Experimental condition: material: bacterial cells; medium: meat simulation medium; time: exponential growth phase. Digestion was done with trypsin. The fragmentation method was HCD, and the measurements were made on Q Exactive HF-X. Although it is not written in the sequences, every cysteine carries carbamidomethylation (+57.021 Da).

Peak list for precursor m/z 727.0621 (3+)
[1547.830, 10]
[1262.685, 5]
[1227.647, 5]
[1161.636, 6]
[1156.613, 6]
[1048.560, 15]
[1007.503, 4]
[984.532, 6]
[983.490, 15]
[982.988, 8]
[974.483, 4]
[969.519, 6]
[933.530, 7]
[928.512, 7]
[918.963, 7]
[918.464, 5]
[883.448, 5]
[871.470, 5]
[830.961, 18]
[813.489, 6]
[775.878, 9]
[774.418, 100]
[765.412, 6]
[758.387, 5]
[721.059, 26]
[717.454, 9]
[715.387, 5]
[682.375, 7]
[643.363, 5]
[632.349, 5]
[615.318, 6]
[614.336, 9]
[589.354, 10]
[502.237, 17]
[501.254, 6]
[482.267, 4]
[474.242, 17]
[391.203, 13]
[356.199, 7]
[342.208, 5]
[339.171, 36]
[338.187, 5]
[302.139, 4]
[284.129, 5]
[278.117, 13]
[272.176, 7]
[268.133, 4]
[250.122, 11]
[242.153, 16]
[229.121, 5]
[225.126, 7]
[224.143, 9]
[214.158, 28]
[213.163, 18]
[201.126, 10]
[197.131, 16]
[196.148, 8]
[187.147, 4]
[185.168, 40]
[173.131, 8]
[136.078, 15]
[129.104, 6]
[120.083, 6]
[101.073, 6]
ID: QLNYLPSTTIDTDKGFLPR (99%)
Modifications: none
Calculated monoisotopic mass: 2178.1321 Da
Mass error: +14.8 ppm
Explained intensity: 65%
Backbone bonds with an ion: 12 of 18
Observed mass: 2178.164 Da
Residues the ladder does not order: Q1-L2, P6-S7, T12-D13, G15-L17, P18-R19
Ion assignments:
101.073 → a1
120.083 → Imm-F
136.078 → Imm-Y
201.126 → internal ID-CO
214.158 → a2
224.143 → b2-H2O
225.126 → b2-NH3
229.121 → internal ID
242.153 → b2
250.122 → internal NY-CO
272.176 → y2
278.117 → internal NY
338.187 → b3-H2O
339.171 → b3-NH3
356.199 → b3
391.203 → internal LNY
501.254 → b4-H2O
502.237 → b4-NH3
589.354 → y5
614.336 → b5-H2O
615.318 → b5-NH3
632.349 → b5
682.375 → y12++
717.454 → y6
721.059 → prec-H2O+++
765.412 → y14-H2O++
774.418 → y14++
830.961 → y15++
933.530 → y8
969.519 → y17++
1048.560 → y9
1161.636 → y10
1262.685 → y11
1547.830 → y14